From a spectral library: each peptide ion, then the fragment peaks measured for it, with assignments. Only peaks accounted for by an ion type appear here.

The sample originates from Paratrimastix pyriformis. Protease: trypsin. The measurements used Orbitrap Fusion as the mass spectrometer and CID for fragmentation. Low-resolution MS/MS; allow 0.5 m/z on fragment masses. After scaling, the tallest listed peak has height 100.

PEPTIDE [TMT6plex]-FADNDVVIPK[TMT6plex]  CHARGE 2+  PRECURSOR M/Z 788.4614
<pre>
(349.27,3) = a1
(376.30,10) = y1
(448.23,4) = b2
(473.35,100) = y2
(474.36,4) = y2 iso1
(563.28,35) = b3
(564.17,2) = b3 iso1
(568.41,2) = y3-H2O
(586.37,16) = y3
(677.32,5) = b4
(685.42,8) = y4
(779.65,19) = precursor-H2O++
(792.41,7) = b5
(891.59,18) = b6
(899.61,2) = y6
(962.63,2) = a7
(990.64,35) = b7
(1013.67,19) = y7
(1075.61,2) = a8
(1103.65,60) = b8
(1104.55,8) = b8 iso1
(1128.73,3) = y8
(1199.82,4) = y9
</pre>
Confidence: 99%

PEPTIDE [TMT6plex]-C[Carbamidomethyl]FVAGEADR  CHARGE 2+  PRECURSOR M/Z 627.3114
<pre>
(361.22,44) = y3
(390.20,25) = b1
(537.17,33) = b2
(547.25,15) = y5
(636.34,39) = b3
(707.41,43) = b4
(717.50,20) = y7
(764.37,23) = b5
(864.46,35) = y8
(865.63,20) = y8 iso1
(893.47,76) = b6
(964.46,19) = b7
(1079.51,100) = b8
</pre>
Confidence: 99%

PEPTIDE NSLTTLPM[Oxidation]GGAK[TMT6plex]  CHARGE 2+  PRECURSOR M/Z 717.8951
<pre>
(315.22,2) = b3
(376.38,3) = y1
(403.23,3) = y6++
(416.28,2) = b4
(499.28,3) = b5-H2O
(560.99,5) = y9++
(602.38,2) = a6
(612.38,22) = b6-H2O
(630.35,16) = b6
(805.51,100) = y6
(918.65,7) = y7
(1019.71,6) = y8
(1059.61,2) = b11
(1120.82,4) = y9
</pre>
Confidence: 99%

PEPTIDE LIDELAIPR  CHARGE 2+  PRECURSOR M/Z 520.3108
<pre>
(175.22,6) = y1
(199.25,24) = a2
(227.29,24) = b2
(272.21,67) = y2
(342.29,9) = b3
(385.31,47) = y3
(456.27,56) = y4
(457.30,4) = y4 iso1
(471.21,21) = b4
(511.42,17) = precursor-H2O++
(556.34,5) = a5
(569.36,18) = y5
(584.35,30) = b5
(627.36,3) = a6
(637.42,4) = b6-H2O
(655.32,48) = b6
(656.49,2) = b6 iso1
(698.25,21) = y6
(740.44,3) = a7
(750.39,3) = b7-H2O
(768.37,46) = b7
(813.47,100) = y7
(865.61,3) = b8
</pre>
Confidence: 99%